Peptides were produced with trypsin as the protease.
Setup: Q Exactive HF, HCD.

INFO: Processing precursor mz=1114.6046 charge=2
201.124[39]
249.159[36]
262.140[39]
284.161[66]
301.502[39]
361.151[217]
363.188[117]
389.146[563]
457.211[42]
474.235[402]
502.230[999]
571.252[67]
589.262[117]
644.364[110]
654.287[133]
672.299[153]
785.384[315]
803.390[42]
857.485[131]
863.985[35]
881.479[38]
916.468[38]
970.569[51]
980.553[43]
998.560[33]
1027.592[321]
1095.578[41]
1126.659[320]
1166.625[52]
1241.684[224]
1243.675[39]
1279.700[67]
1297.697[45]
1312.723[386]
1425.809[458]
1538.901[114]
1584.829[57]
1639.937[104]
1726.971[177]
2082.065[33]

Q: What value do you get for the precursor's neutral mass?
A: 2227.195 Da, from (m/z − 1.00728) × 2.

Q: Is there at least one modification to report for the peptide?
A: Modified: yes (cyclisation to pyroglutamate on the N-terminus).

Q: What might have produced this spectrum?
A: [-17.0265]-QNYISTILADVGLGRPAITDK
Est. probability: 99%

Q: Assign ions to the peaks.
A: [(201.124, "internal IS"), (262.140, "y(2)"), (361.151, "a(3)"), (363.188, "y(3)"), (389.146, "b(3)"), (474.235, "a(4)"), (502.230, "b(4)"), (571.252, "b(5)-H2O"), (589.262, "b(5)"), (644.364, "y(6)"), (672.299, "b(6)-H2O"), (785.384, "b(7)-H2O"), (803.390, "b(7)"), (857.485, "y(8)"), (863.985, "y(17)^2"), (970.569, "y(9)"), (1027.592, "y(10)"), (1126.659, "y(11)"), (1241.684, "y(12)"), (1312.723, "y(13)"), (1425.809, "y(14)"), (1538.901, "y(15)"), (1584.829, "b(15)"), (1639.937, "y(16)"), (1726.971, "y(17)")]